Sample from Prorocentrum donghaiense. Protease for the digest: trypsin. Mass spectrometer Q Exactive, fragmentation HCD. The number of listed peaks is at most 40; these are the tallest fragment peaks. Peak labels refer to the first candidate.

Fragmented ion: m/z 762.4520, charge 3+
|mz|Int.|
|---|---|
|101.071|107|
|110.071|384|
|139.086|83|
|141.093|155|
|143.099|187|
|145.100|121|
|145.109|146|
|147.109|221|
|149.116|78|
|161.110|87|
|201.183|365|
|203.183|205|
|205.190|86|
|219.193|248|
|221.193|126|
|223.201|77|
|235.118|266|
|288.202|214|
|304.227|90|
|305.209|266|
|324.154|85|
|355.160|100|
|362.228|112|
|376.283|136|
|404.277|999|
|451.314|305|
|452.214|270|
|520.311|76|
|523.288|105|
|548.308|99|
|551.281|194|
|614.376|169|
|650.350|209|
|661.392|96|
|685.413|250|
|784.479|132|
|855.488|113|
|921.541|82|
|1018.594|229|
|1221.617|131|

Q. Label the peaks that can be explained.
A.
mz,ion
101.071,imm(Q)
110.071,imm(H)
305.209,tag ion
324.154,int PPE
355.160,int PEQ
376.283,a1
404.277,b1
451.314,y1
452.214,int PPEQ
551.281,int PPEQV
614.376,y2
650.350,int PPEQVV
685.413,y3
784.479,y4
855.488,b5
921.541,y5
1018.594,y6

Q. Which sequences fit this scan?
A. [iTRAQ8plex]-VPPEQVVITPHVAYK[iTRAQ8plex] (confidence 0.99)

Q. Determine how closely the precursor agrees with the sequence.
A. Taking 762.4541 as the calculated m/z, the error equals -2.8 ppm.